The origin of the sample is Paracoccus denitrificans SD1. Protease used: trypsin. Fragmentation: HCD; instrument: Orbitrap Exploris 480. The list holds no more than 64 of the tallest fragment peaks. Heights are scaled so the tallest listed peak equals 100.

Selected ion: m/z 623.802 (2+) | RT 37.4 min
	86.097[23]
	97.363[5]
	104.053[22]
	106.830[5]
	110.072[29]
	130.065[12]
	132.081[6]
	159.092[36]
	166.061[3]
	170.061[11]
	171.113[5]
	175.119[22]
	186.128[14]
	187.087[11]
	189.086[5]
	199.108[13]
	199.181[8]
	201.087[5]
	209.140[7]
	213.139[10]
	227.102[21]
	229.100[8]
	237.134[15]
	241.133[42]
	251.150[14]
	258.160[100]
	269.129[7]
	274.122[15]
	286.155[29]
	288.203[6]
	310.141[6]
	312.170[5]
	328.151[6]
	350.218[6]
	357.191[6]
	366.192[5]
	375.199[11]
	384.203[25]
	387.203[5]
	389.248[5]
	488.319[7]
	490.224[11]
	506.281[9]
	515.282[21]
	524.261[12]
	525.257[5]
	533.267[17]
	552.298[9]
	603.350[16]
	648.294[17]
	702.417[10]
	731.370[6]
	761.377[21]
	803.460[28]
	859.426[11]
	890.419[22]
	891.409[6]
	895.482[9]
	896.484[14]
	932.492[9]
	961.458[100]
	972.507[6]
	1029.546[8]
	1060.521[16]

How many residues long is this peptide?
10 residues long.

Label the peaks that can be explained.
175.12,y1
533.27,y4
648.29,y5
761.38,y6
890.42,y7
961.46,y8
1060.52,y9
286.16,b2
357.19,b3
258.16,a2
171.11,internal VA
201.09,internal AE
86.10,immonium L/I
159.09,immonium W

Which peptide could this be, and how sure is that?
WVAEIDQTER
P(correct): 0.90

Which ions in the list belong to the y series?
y1, y4, y5, y6, y7, y8 and y9.

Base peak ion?
The peak at m/z 961.458 is y8: the last 8 residues (AEIDQTER), charge 1+.

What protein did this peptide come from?
Thiamine pyrophosphate enzyme TPP binding domain protein (Pden_0633, A1AZQ1), residues 125 to 134.